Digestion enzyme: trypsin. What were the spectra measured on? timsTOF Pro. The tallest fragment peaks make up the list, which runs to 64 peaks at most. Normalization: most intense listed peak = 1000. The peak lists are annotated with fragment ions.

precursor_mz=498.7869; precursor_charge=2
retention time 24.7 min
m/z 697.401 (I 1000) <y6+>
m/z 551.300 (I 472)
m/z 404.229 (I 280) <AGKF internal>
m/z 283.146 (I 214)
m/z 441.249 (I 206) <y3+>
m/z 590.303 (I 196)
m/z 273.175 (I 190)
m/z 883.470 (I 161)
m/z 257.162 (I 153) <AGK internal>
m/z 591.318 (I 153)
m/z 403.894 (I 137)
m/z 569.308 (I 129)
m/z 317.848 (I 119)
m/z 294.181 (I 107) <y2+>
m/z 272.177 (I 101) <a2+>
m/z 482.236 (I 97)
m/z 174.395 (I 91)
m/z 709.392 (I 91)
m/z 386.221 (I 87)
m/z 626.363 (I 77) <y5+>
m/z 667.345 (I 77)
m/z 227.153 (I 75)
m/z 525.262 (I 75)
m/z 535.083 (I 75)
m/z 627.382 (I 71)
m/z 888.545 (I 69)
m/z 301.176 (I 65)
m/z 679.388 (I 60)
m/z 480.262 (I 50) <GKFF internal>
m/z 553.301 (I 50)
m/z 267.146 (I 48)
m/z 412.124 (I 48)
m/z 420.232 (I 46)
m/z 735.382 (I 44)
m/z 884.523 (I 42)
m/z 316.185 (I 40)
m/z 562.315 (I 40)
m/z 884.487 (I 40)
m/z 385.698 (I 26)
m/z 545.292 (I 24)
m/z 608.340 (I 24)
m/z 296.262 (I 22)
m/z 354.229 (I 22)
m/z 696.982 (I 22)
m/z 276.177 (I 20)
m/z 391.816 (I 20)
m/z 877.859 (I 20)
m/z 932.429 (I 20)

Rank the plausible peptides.
#1 IWAGKFFK - very strong

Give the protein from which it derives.
Myosin light chain kinase, smooth muscle (JEQ12_001429, A0A836AQA7), residues 1735 to 1742; it is shared, with other genes numbering 1.

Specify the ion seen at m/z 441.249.
m/z: 441.249 | Ion: y3+ | Description: the last 3 residues (FFK), charge 1+

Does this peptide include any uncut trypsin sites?
1, namely after K5.

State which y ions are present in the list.
y2, y3, y5 and y6.